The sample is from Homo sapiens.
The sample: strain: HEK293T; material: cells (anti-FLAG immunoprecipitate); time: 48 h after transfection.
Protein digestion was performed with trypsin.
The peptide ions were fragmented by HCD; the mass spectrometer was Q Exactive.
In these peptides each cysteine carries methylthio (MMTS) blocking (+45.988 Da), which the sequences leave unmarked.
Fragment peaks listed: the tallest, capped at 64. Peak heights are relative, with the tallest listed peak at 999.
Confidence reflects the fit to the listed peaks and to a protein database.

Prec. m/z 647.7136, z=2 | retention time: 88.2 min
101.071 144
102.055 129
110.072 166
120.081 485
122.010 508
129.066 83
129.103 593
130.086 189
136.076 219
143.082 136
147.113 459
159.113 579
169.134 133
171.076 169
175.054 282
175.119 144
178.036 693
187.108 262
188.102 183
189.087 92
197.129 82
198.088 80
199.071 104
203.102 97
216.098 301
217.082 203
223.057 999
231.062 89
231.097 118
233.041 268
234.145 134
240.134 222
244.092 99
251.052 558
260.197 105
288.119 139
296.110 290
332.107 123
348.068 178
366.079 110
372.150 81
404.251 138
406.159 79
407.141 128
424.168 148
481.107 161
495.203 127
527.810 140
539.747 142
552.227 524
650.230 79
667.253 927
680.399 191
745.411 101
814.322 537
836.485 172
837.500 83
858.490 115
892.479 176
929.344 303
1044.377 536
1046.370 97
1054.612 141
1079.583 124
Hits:
1. CTDDFN(+0.98)GAQCK [99%]
PTMs: deamidation on N6 | Intensity explained: 61% | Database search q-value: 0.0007 | Protein match: 26S proteasome regulatory subunit 6A (PSMC3, P17980) | Position in protein: 387-397 | Protein's organism: Homo sapiens | Observed mass: 1293.413 Da | Order not fixed by the main ion series: C1-T2
Fragment matches:
223.057 → a2
667.253 → y6
129.103 → y1-H2O
251.052 → b2
814.322 → y7
1044.377 → y9
552.227 → y5
122.010 → a1
120.081 → F immonium
147.113 → y1
929.344 → y8
296.110 → y2
233.041 → b2-H2O
217.082 → internal TD
130.086 → y1-NH3
348.068 → b3-H2O
481.107 → b4
424.168 → y3
101.071 → Q immonium
407.141 → y3-NH3
495.203 → y4
332.107 → internal TDD
366.079 → b3
199.071 → internal TD-H2O
244.092 → internal N(+0.98)GA
189.087 → internal TD-CO
231.062 → internal DD
129.066 → internal GA
372.150 → internal N(+0.98)GAQ
406.159 → y3-H2O
650.230 → y6-NH3